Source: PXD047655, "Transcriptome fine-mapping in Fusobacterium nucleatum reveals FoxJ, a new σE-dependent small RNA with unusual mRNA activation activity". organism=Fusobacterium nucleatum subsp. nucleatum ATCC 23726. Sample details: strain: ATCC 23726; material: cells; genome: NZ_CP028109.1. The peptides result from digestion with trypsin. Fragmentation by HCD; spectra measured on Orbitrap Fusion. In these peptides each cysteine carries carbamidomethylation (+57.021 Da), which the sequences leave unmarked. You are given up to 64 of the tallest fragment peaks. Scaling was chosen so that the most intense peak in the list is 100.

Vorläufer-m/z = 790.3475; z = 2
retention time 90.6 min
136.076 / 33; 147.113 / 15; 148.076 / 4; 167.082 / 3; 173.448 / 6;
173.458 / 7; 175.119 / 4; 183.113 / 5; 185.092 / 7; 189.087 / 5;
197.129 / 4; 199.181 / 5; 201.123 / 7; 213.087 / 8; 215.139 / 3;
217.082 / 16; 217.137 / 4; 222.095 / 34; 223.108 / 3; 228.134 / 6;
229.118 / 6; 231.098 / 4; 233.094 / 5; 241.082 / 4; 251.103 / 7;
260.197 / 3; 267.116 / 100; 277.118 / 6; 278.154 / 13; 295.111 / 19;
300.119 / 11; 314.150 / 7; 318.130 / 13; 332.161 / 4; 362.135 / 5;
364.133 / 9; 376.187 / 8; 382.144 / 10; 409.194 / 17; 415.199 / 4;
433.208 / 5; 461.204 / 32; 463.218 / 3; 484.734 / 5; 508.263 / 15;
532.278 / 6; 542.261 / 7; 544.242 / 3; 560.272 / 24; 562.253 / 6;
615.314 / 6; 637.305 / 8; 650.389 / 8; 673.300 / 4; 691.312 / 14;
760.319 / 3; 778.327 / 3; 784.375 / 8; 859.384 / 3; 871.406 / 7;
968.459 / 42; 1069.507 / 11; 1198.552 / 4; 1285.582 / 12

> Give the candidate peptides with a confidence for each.
MYSETPSFEVMMK
Posterior probability: 99%
Could also be: none in contention

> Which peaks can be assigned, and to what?
136.076 = Y immonium; 147.113 = y1; 167.082 = internal PS-H2O; 185.092 = internal PS; 189.087 = internal SE-CO; 201.123 = internal EV-CO; 213.087 = internal ET-H2O; 217.082 = internal SE; 223.108 = internal YS-CO; 229.118 = internal EV; 231.098 = internal ET; 233.094 = internal YS-H2O; 251.103 = internal YS; 267.116 = a2; 277.118 = internal FE; 278.154 = y2; 295.111 = b2; 300.119 = internal SET-H2O; 314.150 = internal PSF-H2O; 318.130 = internal SET; 332.161 = internal PSF; 364.133 = b3-H2O; 376.187 = internal FEV; 382.144 = b3; 409.194 = y3; 433.208 = internal TPSF; 461.204 = internal PSFE; 463.218 = internal SFEV; 484.734 = y8(2+); 508.263 = y4; 560.272 = internal PSFEV; 637.305 = y5; 691.312 = internal PSFEVM; 784.375 = y6; 871.406 = y7; 968.459 = y8; 1069.507 = y9; 1198.552 = y10; 1285.582 = y11

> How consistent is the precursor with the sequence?
Expected m/z 790.3457; deviation +2.3 ppm.